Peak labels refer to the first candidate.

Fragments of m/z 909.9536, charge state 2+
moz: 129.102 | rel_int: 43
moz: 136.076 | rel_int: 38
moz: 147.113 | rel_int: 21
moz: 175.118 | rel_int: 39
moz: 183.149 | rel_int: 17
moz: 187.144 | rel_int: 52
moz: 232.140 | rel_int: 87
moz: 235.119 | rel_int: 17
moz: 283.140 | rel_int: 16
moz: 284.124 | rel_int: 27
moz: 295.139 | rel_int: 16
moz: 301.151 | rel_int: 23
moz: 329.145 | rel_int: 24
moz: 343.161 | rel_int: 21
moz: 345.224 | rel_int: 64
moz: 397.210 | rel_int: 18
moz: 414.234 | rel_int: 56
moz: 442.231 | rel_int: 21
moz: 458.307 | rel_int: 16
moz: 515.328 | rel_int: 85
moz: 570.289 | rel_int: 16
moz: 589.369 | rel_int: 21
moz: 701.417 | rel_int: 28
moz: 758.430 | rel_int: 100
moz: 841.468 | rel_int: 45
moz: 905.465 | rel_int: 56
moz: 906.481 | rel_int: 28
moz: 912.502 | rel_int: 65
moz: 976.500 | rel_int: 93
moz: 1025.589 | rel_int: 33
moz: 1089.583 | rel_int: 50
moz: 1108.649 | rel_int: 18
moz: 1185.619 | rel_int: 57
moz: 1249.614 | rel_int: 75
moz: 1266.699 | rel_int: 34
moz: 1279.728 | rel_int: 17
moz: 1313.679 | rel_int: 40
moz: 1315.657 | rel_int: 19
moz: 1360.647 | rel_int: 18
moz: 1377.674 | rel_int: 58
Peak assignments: 175.118 (y1 +R), 232.140 (y2 +G), 345.224 (y3 +L), 458.307 (y4 +L), 515.328 (y5 +G), 758.430 (y7 +GW), 905.465 (y8 +M(ox)), 976.500 (y9 +A), 1089.583 (y10 +L), 1249.614 (y11 +C(cam)), 1377.674 (y12 +Q), 343.161 (b4), 442.231 (b5 +V), 570.289 (b6 +Q), 841.468 (y8-CH4SO), 912.502 (y9-CH4SO), 1025.589 (y10-CH4SO), 1185.619 (y11-CH4SO), 1313.679 (y12-CH4SO), 1360.647 (y12-NH3), 414.234 (a5), 329.145 (GN(deam)GV internal)
Putative peptide: LGN(deam)GVQC(cam)LAM(ox)GWGLLGR
Confidence: probable
Elemental formula: C78H127N23O23S2
Mass error: +0.5 ppm
Matched intensity: 71%
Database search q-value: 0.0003
From protein: Neutrophil elastase (ELANE, P08246)
Location: 145-161
Organism: Homo sapiens
Measured neutral mass: 1817.893 Da

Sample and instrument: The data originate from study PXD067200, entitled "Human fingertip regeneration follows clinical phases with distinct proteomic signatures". The sample material stems from Homo sapiens. Wound fluid proteins separated by gel; gel regions excised, reduced, alkylated, in-gel trypsin digested; retention time peptide standards spiked; nano-LC with trap column, 90 min gradient; Q Exactive HF data-dependent acquisition, label-free. Proteins were subjected to digestion with trypsin. Which instrument? Q Exactive HF.